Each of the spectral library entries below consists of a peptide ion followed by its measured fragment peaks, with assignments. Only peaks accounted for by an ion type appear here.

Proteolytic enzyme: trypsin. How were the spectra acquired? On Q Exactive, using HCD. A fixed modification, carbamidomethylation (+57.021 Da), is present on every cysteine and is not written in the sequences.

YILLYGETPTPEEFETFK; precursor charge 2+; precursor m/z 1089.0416
120.081 ... 4 "Imm-F"
136.076 ... 29 "Imm-Y"
147.112 ... 7 "y1"
199.108 ... 4 "internal TP"
199.180 ... 9 "internal IL-28"
221.091 ... 4 "internal YG"
227.174 ... 18 "internal IL"
249.159 ... 56 "a2"
277.119 ... 5 "internal EF"
277.154 ... 100 "b2"
294.179 ... 5 "y2"
334.177 ... 4 "internal LYG"
340.258 ... 7 "internal ILL"
350.133 ... 6 "internal YGE"
356.145 ... 8 "internal PEE"
390.238 ... 85 "b3"
463.217 ... 4 "internal LYGE"
475.325 ... 7 "a4"
503.212 ... 5 "internal PEEF"
503.323 ... 12 "b4"
524.272 ... 6 "y4"
564.267 ... 4 "y9^2+"
632.253 ... 8 "internal PEEFE"
671.344 ... 13 "y5"
733.302 ... 6 "internal PEEFET"
800.379 ... 10 "y6"
1026.473 ... 40 "y8"
1127.527 ... 4 "y9"
1224.572 ... 44 "y10"
1325.627 ... 16 "y11"
1454.672 ... 4 "y12"
1511.687 ... 21 "y13"
1674.730 ... 11 "y14"
P(correct): 99%

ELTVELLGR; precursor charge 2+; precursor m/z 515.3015
112.087 ... 3 "Imm-R-17"
158.092 ... 4 "y1-17"
173.128 ... 41 "internal TV-28"
175.119 ... 23 "y1"
183.113 ... 2 "internal TV-18"
201.123 ... 22 "internal TV"
215.115 ... 7 "y2-17"
215.138 ... 72 "a2"
225.122 ... 15 "b2-18"
229.119 ... 7 "internal VE"
232.140 ... 25 "y2"
243.133 ... 23 "b2"
326.171 ... 23 "b3-18"
328.197 ... 5 "y3-17"
330.163 ... 6 "internal TVE"
342.203 ... 5 "internal VEL"
344.178 ... 3 "b3"
345.224 ... 22 "y3"
425.239 ... 6 "b4-18"
441.285 ... 3 "y4-17"
443.251 ... 7 "b4"
458.307 ... 45 "y4"
569.339 ... 12 "y5-18"
587.350 ... 100 "y5"
686.420 ... 39 "y6"
769.459 ... 3 "y7-18"
787.465 ... 69 "y7"
P(correct): 99%

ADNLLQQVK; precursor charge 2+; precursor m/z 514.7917
129.102 ... 86 "y1-18"
130.086 ... 32 "y1-17"
147.113 ... 50 "y1"
159.076 ... 38 "a2"
187.071 ... 51 "b2"
246.181 ... 20 "y2"
283.102 ... 11 "b3-18"
301.114 ... 63 "b3"
341.218 ... 12 "internal NLL"
343.161 ... 9 "internal DNL"
356.189 ... 8 "internal QQV"
356.229 ... 19 "y3-18"
357.213 ... 29 "y3-17"
370.207 ... 35 "internal LQQ"
374.238 ... 26 "y3"
386.204 ... 14 "a4"
414.197 ... 12 "b4"
469.276 ... 11 "internal NLLQ"
484.288 ... 28 "y4-18"
485.272 ... 51 "y4-17"
502.297 ... 44 "y4"
615.382 ... 100 "y5"
728.465 ... 26 "y6"
842.510 ... 18 "y7"
P(correct): 99%